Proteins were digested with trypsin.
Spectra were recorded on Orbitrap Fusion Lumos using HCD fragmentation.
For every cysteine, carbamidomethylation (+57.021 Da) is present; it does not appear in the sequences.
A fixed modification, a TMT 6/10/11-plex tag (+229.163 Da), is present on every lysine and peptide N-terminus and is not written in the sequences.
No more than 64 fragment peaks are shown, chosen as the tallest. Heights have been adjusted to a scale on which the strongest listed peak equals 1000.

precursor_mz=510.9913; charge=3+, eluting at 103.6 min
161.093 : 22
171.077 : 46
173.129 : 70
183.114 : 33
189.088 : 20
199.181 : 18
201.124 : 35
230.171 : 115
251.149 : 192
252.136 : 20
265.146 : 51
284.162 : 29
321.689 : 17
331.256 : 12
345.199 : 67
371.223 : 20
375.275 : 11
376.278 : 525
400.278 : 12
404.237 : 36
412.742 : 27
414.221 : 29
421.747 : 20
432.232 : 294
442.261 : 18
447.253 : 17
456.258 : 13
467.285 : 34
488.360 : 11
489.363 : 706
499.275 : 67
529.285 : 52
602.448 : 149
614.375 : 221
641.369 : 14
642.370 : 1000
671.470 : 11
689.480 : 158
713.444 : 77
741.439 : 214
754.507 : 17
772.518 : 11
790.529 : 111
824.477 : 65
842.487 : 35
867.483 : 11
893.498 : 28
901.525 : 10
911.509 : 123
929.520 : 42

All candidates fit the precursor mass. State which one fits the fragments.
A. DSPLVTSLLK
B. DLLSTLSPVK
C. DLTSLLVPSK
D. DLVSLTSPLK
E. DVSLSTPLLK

Option A. The counts of b and y ions that match are 12 for A, 3 for B, 3 for C, 3 for D and 5 for E.

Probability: 99%
Peak annotations: int. TS-CO at 161.093, int. TS-H2O at 171.077, int. VT-CO at 173.129, int. VT-H2O at 183.114, int. TS at 189.088, int. VT at 201.124, whole tag at 230.171, b(1)+ at 345.199, y(1)+ at 376.278, a(2)+ at 404.237, b(2)-H2O+ at 414.221, b(2)+ at 432.232, y(2)+ at 489.363, b(3)+ at 529.285, y(3)+ at 602.448, a(4)+ at 614.375, b(4)+ at 642.370, y(4)-H2O+ at 671.470, y(4)+ at 689.480, a(5)+ at 713.444, b(5)+ at 741.439, y(5)-H2O+ at 772.518, y(5)+ at 790.529, b(6)-H2O+ at 824.477, b(6)+ at 842.487, a(7)+ at 901.525, b(7)-H2O+ at 911.509, b(7)+ at 929.520